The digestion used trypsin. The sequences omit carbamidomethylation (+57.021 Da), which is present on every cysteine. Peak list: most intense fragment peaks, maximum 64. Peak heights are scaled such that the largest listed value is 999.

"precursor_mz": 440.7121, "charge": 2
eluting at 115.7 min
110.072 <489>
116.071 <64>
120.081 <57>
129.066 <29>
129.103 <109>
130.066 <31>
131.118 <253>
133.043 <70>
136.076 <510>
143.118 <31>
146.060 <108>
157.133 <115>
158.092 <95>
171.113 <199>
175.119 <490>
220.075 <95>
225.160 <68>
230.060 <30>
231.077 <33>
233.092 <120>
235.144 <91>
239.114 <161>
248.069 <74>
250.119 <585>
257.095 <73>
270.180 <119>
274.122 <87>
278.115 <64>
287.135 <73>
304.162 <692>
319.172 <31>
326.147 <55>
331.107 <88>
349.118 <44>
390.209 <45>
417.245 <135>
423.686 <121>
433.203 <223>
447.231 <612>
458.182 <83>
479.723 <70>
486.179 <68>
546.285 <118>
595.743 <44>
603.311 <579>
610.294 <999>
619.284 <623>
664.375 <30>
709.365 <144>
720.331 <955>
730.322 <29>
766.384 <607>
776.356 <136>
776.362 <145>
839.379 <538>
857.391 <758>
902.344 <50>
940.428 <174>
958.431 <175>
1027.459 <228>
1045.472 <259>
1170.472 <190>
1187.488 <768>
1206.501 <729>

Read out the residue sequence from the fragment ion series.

The 2+ precursor at m/z 440.7121 corresponds to a neutral mass of 879.410 Da.

In the y series, reading runs from the C-terminus and begins at water plus a proton (19.018):
y1 175.119: +156.101 = R
y2 304.162: +129.043 = E
y3 417.245: +113.083 = L/I
y4 546.285: +129.040 = E
y5 603.311: +57.026 = G
y6 766.384: +163.073 = Y
Intact peptide (MH+) less the final y ion: 114.03 = N

NYGELER, calculated mass 879.409 Da, is the peptide that was matched. Telling L from I takes more than these masses.

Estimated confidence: 99%
Assigned peaks: 136.08 -> imm. Y; 158.09 -> y1-NH3; 175.12 -> y1; 250.12 -> a2; 278.12 -> b2; 287.14 -> y2-NH3; 304.16 -> y2; 417.25 -> y3; 546.29 -> y4; 603.31 -> y5; 766.38 -> y6